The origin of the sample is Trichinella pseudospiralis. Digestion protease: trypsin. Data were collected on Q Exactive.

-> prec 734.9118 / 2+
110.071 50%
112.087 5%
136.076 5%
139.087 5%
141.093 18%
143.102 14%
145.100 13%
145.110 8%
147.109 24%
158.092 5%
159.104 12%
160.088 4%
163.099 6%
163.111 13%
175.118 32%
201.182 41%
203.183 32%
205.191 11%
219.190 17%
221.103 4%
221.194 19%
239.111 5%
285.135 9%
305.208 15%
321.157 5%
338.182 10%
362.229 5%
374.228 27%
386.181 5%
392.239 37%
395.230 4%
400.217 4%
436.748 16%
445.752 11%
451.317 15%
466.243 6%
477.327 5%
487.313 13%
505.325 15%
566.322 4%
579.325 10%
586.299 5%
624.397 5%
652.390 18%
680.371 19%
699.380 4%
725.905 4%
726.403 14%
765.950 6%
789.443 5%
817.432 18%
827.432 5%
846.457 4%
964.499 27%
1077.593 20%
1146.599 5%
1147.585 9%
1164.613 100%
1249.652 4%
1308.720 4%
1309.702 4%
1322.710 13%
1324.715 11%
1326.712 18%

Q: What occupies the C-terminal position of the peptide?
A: Arginine, i.e. R.

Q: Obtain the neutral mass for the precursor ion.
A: With 1.00728 as the proton mass, (m/z − 1.00728) × 2 = 1467.809 Da.

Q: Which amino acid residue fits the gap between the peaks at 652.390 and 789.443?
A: Gap 137.053: histidine (H), residue mass 137.059.

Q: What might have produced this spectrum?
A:
- (itraq8)-SLFHTIQYR, probability 99%

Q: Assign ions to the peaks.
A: Imm-H (110.071); Imm-R-NH3 (112.087); Imm-Y (136.076); y1-NH3 (158.092); y1 (175.118); int(HT-H2O) (221.103); int(HT) (239.111); int(FH) (285.135); y2-NH3 (321.157); y2 (338.182); int(FHT) (386.181); b1 (392.239); b4 2+ (395.230); y6-H2O 2+ (400.217); b5-H2O 2+ (436.748); b5 2+ (445.752); y3 (466.243); a2 (477.327); b2-H2O (487.313); b2 (505.325); b7 2+ (566.322); y4 (579.325); a3 (624.397); b3 (652.390); y5 (680.371); p-H2O 2+ (725.905); p-NH3 2+ (726.403); b4 (789.443); y6 (817.432); y7 (964.499); y8 (1077.593)

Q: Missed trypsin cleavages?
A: None were missed.

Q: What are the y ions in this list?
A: y1, y2, y3, y4, y5, y6, y7 and y8.